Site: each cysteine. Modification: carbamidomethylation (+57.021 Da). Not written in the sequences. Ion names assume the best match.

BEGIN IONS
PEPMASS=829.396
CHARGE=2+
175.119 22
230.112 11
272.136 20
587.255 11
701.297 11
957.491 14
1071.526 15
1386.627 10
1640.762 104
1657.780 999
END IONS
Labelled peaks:
175.12 → y1
272.14 → b2
587.26 → b4
701.30 → b5
957.49 → y8
1071.53 → y9
1657.78 → precursor
Sequence: RDWENPGVTQWNR (confidence 90%)
Calculated mass: 1656.7757 Da
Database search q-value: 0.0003

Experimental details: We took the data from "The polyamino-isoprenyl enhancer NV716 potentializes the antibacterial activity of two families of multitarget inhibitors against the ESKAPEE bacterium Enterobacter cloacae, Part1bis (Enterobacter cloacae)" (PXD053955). Sample from Enterobacter cloacae. The proteins underwent trypsin digestion. Instrument: Q Exactive Plus. Note that fragments of known charge are reported as if singly charged.